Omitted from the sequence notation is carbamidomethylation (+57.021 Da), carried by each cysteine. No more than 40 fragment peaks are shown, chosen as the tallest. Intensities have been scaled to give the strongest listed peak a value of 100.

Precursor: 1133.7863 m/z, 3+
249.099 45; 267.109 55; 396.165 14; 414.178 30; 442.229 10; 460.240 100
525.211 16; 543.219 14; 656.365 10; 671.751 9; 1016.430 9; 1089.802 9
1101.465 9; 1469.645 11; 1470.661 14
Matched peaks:
- y4, 460.240
- y6 +PV, 656.365
- b2 +EH, 267.109
- b3 +F, 414.178
- b4 +E, 543.219
- y4-18, 442.229
- b2-18, 249.099
- b3-18, 396.165
- b4-18, 525.211
- b11-98^2, 671.751
Best match: EHFEPEDDHS(ph)HVVESQEYSASGS(ph)PVPSEK
Match confidence: 10%
Runners-up: EHFEPEDDHSHVVESQEYSAS(ph)GS(ph)PVPSEK 10%; EHFEPEDDHSHVVESQEYS(ph)ASGS(ph)PVPSEK 10%; EHFEPEDDHSHVVESQEY(ph)SASGS(ph)PVPSEK 5%; another sequence or form 65%
Neutral mass: 3398.337 Da

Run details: The sample under study is from Caenorhabditis elegans. Experimental condition: material: whole animals, neuronal proteins labelled by TurboID; genotype: pan-neuronal pkc-1(A160E) gain of function; pan-neuronal TurboID; time: young adult; extract: streptavidin-enriched proteins, phosphopeptides. Digest: trypsin. Fragmentation by HCD; spectra measured on Q Exactive HF.